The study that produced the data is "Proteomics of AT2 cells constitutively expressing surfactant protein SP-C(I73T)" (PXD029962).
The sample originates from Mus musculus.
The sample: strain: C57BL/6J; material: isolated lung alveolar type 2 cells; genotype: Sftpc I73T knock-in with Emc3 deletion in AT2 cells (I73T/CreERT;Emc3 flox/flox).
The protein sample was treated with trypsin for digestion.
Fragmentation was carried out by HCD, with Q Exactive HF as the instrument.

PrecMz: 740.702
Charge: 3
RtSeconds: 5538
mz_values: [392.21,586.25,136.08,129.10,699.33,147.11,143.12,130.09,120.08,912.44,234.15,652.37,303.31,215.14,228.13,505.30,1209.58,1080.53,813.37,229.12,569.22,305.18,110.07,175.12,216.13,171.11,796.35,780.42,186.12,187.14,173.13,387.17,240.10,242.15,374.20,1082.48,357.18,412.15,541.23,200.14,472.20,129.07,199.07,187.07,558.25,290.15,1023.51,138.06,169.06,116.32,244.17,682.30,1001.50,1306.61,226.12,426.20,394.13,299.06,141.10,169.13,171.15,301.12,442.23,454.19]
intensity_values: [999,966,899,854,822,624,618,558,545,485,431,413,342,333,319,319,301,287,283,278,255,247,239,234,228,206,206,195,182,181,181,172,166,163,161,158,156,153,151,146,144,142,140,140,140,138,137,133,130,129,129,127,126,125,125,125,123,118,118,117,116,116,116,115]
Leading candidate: (cam)-LGEDNINVVEGNEQFISASK - 80%; alternatively LGE(cam)DNINVVEGNEQFISASK - 5%
Too few site-determining ions to place the modification firmly.
Species: Bos taurus; Neutral mass: 2219.084 Da
Marked peaks (best match): Imm-F 120.08; y1-H2O+ 129.10; y1-NH3+ 130.09; a1+ 143.12; y1+ 147.11; internal-GE-H2O 169.06; b1+ 171.11; internal-GE 187.07; a2+ 200.14; y2-H2O+ 216.13; b2+ 228.13; internal-VE 229.12; y2+ 234.15; internal-EGN 301.12; y3+ 305.18; b3+ 357.18; y4-H2O+ 374.20; y4+ 392.21; internal-NVVE 442.23; b4-H2O+ 454.19; b4+ 472.20; y5+ 505.30; a5+ 558.25; b5-NH3+ 569.22; b5+ 586.25; y6+ 652.37; b6-NH3+ 682.30; b6+ 699.33; y7+ 780.42; b7-NH3+ 796.35; b7+ 813.37; b8+ 912.44; y9+ 1023.51; y10+ 1080.53; y11+ 1209.58